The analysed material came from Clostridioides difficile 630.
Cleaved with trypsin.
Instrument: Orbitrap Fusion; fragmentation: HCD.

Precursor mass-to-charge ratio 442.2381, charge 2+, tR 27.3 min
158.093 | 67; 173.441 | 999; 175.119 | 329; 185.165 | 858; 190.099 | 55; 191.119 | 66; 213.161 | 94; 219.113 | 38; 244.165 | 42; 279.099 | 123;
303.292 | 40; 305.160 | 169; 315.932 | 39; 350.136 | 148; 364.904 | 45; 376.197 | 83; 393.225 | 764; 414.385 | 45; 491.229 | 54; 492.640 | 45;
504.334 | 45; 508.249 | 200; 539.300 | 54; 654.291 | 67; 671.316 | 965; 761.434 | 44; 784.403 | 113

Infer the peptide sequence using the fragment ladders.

The precursor ion (m/z 442.2381, charge 2+) has a neutral mass of 882.462 Da.

y series from the C-terminal end, starting value H2O + H+ (19.018):
y1 175.119: +156.101 = R
y3 393.225: +218.106 = maybe A + F; order not shown
y4 508.249: +115.024 = D
y5 671.316: +163.067 = Y
y6 784.403: +113.087 = L/I
Beyond the last y ion, up to the whole peptide (MH+): 99.07 = V

Putting the steps together: VLYD[218.106]R. This is not a full sequence. L is written for L/I.

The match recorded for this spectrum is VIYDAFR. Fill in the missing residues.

AF accounts for the 218.106 gap (calc. 218.106).
Its calculated mass is 882.460 Da, and the precursor gives 882.462.

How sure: confident
Peak labels: y5 (671.316) | a2 (185.165) | y3 (393.225) | y1 (175.119) | y4 (508.249) | y2-NH3 (305.160) | internal YDA (350.136) | internal YD (279.099) | y6 (784.403) | b2 (213.161) | y3-NH3 (376.197) | y1-NH3 (158.093) | y5-NH3 (654.291) | internal AF-CO (191.119) | y4-NH3 (491.229) | internal AF (219.113)